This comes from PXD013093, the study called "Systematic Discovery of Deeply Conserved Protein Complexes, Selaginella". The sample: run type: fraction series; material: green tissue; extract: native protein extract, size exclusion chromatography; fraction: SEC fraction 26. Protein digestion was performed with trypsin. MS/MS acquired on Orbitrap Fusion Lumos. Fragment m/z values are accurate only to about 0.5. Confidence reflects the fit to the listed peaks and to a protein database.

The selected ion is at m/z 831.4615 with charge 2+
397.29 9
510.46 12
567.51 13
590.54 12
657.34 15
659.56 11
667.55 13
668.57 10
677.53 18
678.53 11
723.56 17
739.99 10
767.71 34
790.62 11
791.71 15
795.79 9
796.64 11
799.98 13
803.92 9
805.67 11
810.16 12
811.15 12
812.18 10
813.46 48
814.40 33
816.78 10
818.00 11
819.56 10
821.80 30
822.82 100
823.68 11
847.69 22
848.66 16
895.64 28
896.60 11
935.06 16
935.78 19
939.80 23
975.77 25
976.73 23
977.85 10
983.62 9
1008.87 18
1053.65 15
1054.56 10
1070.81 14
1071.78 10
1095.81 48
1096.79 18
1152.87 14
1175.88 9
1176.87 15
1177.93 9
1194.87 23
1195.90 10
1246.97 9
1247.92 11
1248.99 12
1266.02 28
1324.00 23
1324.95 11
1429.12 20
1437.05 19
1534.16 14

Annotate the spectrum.
y4 at 510.46, b5 at 567.51, y6 at 723.56, b7 at 767.71, parent-H2O++ at 822.82, y8 at 895.64, y8 isotope at 896.60, b9 at 939.80, y9 at 1008.87, y10 at 1095.81, y10 isotope at 1096.79, b11 at 1152.87, y11-H2O at 1176.87, y11-H2O isotope at 1177.93, y11 at 1194.87, y11 isotope at 1195.90, b12-H2O at 1247.92, b12-NH3 at 1248.99, b12 at 1266.02, y12 at 1324.00, y12 isotope at 1324.95, b13 at 1429.12, y13 at 1437.05, y14 at 1534.16

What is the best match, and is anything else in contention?
KPLEVSIGDNVLYSK (0.99)

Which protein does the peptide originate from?
20 kDa chaperonin, chloroplastic (SELMODRAFT_147159, D8RH41), residues 229 to 243; number of other genes with the same peptide: 1.

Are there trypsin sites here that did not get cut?
None.

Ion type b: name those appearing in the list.
b5, b7, b9, b11, b12 and b13.

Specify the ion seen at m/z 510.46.
Peak m/z 510.46 -> y4: the last 4 residues (LYSK), charge 1+.